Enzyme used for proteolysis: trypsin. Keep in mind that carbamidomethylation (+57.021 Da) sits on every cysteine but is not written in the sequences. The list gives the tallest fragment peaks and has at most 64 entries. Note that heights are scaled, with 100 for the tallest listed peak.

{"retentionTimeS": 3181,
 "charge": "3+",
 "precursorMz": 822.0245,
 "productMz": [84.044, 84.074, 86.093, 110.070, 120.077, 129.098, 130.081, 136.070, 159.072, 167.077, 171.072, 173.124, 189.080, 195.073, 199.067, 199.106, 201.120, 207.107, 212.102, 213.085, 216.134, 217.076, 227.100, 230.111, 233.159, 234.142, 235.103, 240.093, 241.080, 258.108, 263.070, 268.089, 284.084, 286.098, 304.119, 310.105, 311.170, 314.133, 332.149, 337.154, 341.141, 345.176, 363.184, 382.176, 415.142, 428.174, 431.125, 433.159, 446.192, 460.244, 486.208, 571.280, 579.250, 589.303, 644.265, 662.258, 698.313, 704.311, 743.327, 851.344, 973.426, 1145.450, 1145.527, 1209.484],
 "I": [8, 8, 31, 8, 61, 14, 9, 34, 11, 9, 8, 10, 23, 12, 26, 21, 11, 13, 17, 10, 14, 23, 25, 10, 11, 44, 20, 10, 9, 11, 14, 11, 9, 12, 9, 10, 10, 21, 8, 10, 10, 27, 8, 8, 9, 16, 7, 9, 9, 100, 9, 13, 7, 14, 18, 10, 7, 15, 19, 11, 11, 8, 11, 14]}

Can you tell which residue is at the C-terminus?
K = lysine.

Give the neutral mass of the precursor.
Taking the proton mass 1.00728 off the m/z and then multiplying by 3 gives 2463.052 Da.

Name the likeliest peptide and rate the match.
DTSEQTVYAFLGDGEM[Oxidation]DEPESK (firm, 99%)

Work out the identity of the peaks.
84.044 imm. E-18; 189.080 a2; 199.067 b2-18; 199.106 int EP-28; 201.120 int TV; 212.102 int QT-18; 216.134 y2-18; 217.076 b2; 227.100 int EP; 230.111 int QT; 234.142 y2; 258.108 int EQ; 263.070 int M[Oxidation]D; 286.098 b3-18; 304.119 b3; 314.133 int PES; 345.176 y3-18; 363.184 y3; 382.176 int YAF; 415.142 b4-18; 433.159 b4; 446.192 int TSEQ; 460.244 y4; 571.280 y5-18; 589.303 y5; 644.265 b6-18; 662.258 b6; 704.311 y6; 743.327 b7-18; 851.344 y7; 973.426 y9-64; 1145.450 y11-64; 1209.484 y11

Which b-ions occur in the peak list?
b2, b3, b4 and b6.

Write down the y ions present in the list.
y2, y3, y4, y5, y6, y7 and y11.

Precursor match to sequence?
The calculated m/z is 822.0163, so the error is +9.9 ppm.